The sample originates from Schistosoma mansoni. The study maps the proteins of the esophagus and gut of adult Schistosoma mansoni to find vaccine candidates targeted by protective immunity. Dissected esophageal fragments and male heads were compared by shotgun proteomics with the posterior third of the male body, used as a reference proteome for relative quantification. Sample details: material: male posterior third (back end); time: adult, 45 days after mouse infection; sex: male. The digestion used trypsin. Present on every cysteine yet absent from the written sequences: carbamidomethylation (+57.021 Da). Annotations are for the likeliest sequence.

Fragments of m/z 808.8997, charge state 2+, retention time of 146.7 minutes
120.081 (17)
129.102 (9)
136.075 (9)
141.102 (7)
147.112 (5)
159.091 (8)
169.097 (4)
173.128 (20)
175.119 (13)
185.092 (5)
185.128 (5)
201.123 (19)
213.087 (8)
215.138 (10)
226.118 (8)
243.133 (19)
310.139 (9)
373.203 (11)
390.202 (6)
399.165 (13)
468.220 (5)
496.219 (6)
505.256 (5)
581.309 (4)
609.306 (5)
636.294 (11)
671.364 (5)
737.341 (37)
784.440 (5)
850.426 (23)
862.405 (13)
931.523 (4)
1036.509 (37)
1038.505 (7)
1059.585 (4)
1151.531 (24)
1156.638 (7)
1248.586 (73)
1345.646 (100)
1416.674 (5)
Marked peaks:
175.119  y1
505.256  y4
636.294  y5
737.341  y6
850.426  y7
1036.509  y8
1151.531  y9
1248.586  y10
1345.646  y11
1416.674  y12
201.123  b2
173.128  a2
141.102  internal AP-CO
169.097  internal AP
185.092  internal PD-CO
185.128  internal IA
213.087  internal PD
215.138  internal IT
310.139  internal PPD
399.165  internal PDW
496.219  internal PPDW
609.306  internal PPDWI
159.091  immonium W
Best match: SIAPPDWITMCVAR (0.99)
Mods: only the fixed ones
Molecular formula: C71H113N19O20S2
Monoisotopic mass: 1615.7851 Da
Precursor error: -0.1 ppm
Explained intensity: 77%
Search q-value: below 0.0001
Order not shown by the fragments: S1-I2, C11-A13
Apparently also in the isolation window: LEFAPQFIQGLPEK [z=2] - y1 147.112, b2 243.133, b3 390.202, y8 931.523, y9 1059.585, y10 1156.638